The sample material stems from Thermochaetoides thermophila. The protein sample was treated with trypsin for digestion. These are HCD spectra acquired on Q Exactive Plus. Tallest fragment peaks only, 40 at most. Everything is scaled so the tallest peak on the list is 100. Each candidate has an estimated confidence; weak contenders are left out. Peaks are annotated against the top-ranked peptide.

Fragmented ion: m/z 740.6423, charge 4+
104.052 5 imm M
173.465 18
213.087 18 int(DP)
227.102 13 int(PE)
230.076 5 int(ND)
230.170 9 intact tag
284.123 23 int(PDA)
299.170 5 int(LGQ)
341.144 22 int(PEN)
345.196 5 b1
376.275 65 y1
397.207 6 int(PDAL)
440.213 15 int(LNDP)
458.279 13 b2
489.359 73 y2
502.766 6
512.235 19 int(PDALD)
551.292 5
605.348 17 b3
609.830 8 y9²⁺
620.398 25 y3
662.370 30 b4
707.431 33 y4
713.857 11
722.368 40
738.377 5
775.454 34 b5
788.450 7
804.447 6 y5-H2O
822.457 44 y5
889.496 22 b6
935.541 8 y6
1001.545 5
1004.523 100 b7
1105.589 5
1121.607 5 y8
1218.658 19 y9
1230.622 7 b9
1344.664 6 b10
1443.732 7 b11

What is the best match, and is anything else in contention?
(tmt)-DIFGLNDPENVLGQPDALDSMLK(tmt) (firm)

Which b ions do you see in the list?
b1, b2, b3, b4, b5, b6, b7, b9, b10 and b11.

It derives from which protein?
Uncharacterized protein (CTHT_0018540, G0S2U7, Chaetomium thermophilum), residues 51 to 73.

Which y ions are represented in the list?
y1, y2, y3, y4, y5, y6, y8 and y9.